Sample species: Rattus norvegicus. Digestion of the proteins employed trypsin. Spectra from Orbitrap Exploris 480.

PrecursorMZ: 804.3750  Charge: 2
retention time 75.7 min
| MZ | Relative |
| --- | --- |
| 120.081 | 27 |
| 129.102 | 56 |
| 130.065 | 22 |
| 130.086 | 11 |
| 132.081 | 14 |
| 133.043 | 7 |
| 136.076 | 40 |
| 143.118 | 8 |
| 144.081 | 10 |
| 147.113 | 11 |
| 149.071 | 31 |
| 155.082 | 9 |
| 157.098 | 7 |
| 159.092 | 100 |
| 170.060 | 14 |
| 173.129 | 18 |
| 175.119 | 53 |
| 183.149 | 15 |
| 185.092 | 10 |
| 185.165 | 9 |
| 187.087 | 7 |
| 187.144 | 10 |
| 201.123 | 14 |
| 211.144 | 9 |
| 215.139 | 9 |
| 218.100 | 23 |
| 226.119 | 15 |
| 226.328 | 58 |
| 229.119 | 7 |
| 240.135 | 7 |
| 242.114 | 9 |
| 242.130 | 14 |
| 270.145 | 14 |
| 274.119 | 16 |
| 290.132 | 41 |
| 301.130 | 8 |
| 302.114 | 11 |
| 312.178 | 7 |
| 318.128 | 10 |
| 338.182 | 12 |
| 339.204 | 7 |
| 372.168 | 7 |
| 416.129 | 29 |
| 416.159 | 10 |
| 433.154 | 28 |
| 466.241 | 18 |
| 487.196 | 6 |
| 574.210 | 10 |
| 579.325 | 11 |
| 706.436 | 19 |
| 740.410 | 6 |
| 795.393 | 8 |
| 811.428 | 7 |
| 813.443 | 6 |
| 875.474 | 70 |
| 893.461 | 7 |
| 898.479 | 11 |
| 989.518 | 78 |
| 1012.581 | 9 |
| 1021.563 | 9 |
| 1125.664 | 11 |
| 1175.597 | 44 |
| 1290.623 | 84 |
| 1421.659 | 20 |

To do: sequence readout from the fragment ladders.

Precursor: m/z 804.3750; charge: 2+; neutral mass: 1606.735 Da.

y ladder (C-terminus first), start = water + proton (19.018):
y1 175.119: +156.101 = R
y2 338.182: +163.063 = Y
y3 466.241: +128.059 = Q
y4 579.325: +113.084 = L/I
y ion 875.474: +296.149 = an unassigned stretch
y ion 989.518: +114.044 = N
y ion 1175.597: +186.079 = W
y ion 1290.623: +115.026 = D
y ion 1421.659: +131.036 = M
What remains between the final y ion and the whole peptide (MH+)? 186.08 = W

b ladder as read from the N-terminus, with a proton (1.007) as the base:
b2 318.128: +317.121 = tentatively M + W, order unknown
b3 433.154: +115.026 = D

So far the sequence reads WMDWN(296.149 Da)LQYR, with masses in place of the unread parts. Read L as L or I.

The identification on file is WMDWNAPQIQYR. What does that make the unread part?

- APQ: calculated 296.148, observed 296.149
Total: 1606.735 Da calculated, 1606.735 Da from the precursor.

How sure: 0.99
Interpreted peaks: y1 at 175.119, y2 at 338.182, y3 at 466.241, y4 at 579.325, y7 at 875.474, y8 at 989.518, y9 at 1175.597, y10 at 1290.623, y11 at 1421.659, b2 at 318.128, b3 at 433.154, a2 at 290.132, PQ internal at 226.119, DW-CO internal at 274.119, WN internal at 301.130, DW internal at 302.114, PQI internal at 339.204, WNA internal at 372.168, DWN internal at 416.159, DWNA internal at 487.196, imm Y at 136.076, imm W at 159.092